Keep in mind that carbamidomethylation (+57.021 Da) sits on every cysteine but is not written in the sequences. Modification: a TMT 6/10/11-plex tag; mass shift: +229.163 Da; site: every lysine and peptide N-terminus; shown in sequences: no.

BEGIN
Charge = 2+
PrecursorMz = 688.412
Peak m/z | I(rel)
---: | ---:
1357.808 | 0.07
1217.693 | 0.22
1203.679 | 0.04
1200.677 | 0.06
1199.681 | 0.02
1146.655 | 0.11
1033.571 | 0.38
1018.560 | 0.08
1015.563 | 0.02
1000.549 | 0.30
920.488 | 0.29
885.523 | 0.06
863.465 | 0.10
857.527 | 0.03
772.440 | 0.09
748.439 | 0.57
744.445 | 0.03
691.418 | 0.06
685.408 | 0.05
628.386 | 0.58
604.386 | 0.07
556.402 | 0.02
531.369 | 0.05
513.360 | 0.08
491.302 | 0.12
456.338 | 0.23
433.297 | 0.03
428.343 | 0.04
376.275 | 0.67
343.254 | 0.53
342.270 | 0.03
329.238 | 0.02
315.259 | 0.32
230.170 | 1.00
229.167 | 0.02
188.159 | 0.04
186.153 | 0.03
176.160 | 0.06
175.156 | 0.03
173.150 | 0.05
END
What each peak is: 376.275: y1 +K; 433.297: y2 +G; 329.238: b1 +V; 1000.549: b8; 230.170: whole tag
ID: VLSIADDGK
Chance of being right: 0.55
Alternative assignments: DNIISLDK, probability 0.10; none of these, probability 0.35
More than one sequence is compatible with the scan.
Precursor neutral mass: 1374.809 Da

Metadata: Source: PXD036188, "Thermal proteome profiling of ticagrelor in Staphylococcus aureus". The sample derives from Staphylococcus aureus. Sample conditions: tmt mix: ticagrelor doses and temperatures (2D thermal proteome profiling). Enzyme used for proteolysis: trypsin. The instrument in this experiment was Q Exactive.